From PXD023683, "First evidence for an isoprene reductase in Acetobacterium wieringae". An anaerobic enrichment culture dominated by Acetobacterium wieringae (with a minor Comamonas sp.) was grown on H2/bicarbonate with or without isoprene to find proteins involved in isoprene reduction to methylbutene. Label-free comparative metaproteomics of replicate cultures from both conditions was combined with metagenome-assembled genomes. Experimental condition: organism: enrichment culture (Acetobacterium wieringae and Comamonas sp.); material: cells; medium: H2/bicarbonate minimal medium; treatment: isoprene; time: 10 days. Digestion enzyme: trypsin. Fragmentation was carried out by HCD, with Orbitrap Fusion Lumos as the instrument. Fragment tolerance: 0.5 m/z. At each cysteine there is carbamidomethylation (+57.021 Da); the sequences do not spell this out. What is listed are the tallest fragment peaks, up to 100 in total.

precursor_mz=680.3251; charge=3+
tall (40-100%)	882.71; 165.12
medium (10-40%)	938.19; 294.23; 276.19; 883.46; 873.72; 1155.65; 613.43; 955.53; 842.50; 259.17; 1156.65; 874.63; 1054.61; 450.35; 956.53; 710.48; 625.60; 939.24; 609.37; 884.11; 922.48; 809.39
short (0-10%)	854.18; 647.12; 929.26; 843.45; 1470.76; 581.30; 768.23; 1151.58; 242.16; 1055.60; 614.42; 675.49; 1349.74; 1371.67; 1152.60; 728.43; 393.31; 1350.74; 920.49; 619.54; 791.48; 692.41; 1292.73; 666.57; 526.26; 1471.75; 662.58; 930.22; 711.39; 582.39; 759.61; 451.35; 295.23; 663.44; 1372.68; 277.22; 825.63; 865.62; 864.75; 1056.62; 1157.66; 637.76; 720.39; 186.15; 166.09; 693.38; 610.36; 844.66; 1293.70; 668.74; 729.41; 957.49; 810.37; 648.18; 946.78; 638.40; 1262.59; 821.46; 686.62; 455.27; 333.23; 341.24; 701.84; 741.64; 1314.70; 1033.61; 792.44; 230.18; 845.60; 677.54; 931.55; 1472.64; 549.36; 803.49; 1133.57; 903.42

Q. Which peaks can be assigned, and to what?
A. 259.17 b2-17, 276.19 b2, 294.23 y2, 333.23 b3, 393.31 y3, 450.35 y4, 451.35 y4 M+1, 613.43 y5, 614.42 y5 M+1, 647.12 y11^2, 675.49 y12^2, 710.48 y6-18, 728.43 y6, 768.23 y14^2, 825.63 y15^2, 842.50 y7, 843.45 y7 M+1, 854.18 y16^2, 873.72 b17^2 or y17-18^2, 882.71 y17^2, 938.19 b18-18^2 or y18-17^2, 955.53 y8, 956.53 y8 M+1, 1054.61 y9, 1055.60 y9 M+1, 1155.65 y10, 1156.65 y10 M+1, 1292.73 y11, 1349.74 y12, 1350.74 y12 M+1

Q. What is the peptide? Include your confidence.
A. FQGGDNAGHTVINDYGVFK - 99%

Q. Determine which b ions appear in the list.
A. b2 and b3.

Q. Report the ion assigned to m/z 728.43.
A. It is y6 at m/z 728.43: the last 6 residues (DYGVFK), charge 1+.

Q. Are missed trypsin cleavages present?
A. No missed sites.

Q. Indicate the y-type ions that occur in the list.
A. y2, y3, y4, y5, y6, y7, y8, y9, y10, y11, y12, y14, y15, y16 and y17.